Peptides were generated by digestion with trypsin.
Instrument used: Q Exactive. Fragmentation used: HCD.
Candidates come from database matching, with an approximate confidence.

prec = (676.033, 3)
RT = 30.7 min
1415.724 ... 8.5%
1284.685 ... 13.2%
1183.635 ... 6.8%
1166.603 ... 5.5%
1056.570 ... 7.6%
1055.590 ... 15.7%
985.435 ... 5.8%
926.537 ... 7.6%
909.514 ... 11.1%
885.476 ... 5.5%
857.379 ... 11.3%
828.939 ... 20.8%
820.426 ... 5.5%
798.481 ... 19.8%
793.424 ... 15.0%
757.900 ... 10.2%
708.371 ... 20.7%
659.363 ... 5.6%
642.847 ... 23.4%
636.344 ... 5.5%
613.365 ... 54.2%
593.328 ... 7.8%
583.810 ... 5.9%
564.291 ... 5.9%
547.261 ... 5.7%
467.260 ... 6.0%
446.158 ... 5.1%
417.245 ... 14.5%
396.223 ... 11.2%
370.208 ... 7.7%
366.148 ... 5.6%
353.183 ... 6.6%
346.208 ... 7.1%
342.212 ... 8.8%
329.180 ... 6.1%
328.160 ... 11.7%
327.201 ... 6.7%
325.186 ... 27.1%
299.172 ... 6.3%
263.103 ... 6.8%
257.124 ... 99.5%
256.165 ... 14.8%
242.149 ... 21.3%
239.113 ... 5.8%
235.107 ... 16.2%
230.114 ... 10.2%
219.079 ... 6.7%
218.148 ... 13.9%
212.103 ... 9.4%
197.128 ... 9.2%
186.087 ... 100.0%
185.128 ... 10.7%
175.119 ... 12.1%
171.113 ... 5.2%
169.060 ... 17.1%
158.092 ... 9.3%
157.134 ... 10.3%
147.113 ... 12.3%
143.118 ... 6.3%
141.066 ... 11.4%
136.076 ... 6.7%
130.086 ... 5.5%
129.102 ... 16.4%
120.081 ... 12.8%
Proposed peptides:
- ANAIAAVMTQEQGKPVAQAK, probability 0.99
Chemical formula: C86H148N26O28S; Matched intensity: 80%; Bonds covered: 16 of 19; Neutral mass: 2025.077 Da; Stretches of unproven order: A1-N2, G13-K14, P15-V16
Fragment ions:
* 186.087 = b2+
* 257.124 = b3+
* 613.365 = y6+
* 642.847 = y12++
* 242.149 = AAV internal
* 828.939 = y16++
* 708.371 = y13++
* 798.481 = y8+
* 169.060 = b2-NH3+
* 129.102 = y1-H2O+
* 1055.590 = y10+
* 793.424 = y15++
* 256.165 = AIA internal
* 417.245 = y4+
* 218.148 = y2+
* 1284.685 = y12+
* 147.113 = y1+
* 396.223 = PVAQ internal
* 909.514 = y9-NH3+
* 185.128 = AI internal
* 157.134 = AI-CO internal
* 757.900 = y14++
* 230.114 = TQ internal
* 212.103 = TQ-H2O internal
* 158.092 = a2+
* 197.128 = PV internal
* 342.212 = a4+
* 1415.724 = y13+
* 370.208 = b4+
* 926.537 = y9+
* 346.208 = y3+
* 1183.635 = y11+
* 327.201 = AIAA internal
* 353.183 = b4-NH3+
* 299.172 = NAI internal
* 143.118 = AV-CO internal
* 329.180 = y3-NH3+
* 467.260 = PVAQA internal
* 583.810 = y11-NH3++
* 239.113 = b3-H2O+
* 1166.603 = y11-NH3+
* 885.476 = y17++
* 820.426 = y16-NH3++
* 130.086 = y1-NH3+
* 171.113 = AV internal